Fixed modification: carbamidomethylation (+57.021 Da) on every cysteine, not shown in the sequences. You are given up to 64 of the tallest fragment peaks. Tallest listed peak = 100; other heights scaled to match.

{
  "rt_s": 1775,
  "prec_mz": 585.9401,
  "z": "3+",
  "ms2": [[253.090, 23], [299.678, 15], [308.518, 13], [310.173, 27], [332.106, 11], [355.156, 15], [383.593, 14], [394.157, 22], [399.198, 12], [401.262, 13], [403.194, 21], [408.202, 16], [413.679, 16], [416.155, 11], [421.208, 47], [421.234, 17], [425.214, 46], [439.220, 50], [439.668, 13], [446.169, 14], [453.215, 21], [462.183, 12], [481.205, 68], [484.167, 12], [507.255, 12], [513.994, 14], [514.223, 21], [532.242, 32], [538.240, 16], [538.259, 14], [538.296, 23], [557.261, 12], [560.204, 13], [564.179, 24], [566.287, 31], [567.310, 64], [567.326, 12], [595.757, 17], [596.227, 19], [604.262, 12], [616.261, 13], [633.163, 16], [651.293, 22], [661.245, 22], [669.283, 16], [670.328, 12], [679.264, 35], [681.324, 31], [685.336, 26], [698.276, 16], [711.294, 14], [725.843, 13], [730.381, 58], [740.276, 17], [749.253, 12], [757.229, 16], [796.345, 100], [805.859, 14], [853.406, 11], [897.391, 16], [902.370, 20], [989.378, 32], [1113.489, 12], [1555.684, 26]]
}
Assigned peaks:
310.173	y2
332.106	internal DDT
394.157	internal TEY
421.208	y3-H2O
425.214	a4
439.220	y3
453.215	b4
481.205	internal DHLD
538.259	y8++
538.296	a5
566.287	b5
567.310	y4
595.757	y9++
681.324	b6
730.381	y5
796.345	b7
897.391	b8
1555.684	y12
Rank 1: SIDHLDDTEYKEYK
Probability: 99%
Modified residues: none; Calculated mass: 1754.7999 Da; Mass error: -0.8 ppm; Intensity explained: 47%; From protein: Apolipoprotein A-I-2 (O57524); Location: 50-63; Neutral mass: 1754.798 Da; Order not fixed by the main ion series: S1-I2, D3-H4, Y13-K14

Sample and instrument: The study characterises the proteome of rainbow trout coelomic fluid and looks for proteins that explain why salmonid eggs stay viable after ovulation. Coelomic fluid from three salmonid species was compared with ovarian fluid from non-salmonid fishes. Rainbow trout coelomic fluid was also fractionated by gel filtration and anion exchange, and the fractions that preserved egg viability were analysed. Digestion of the proteins employed trypsin. MS instrument: timsTOF Pro.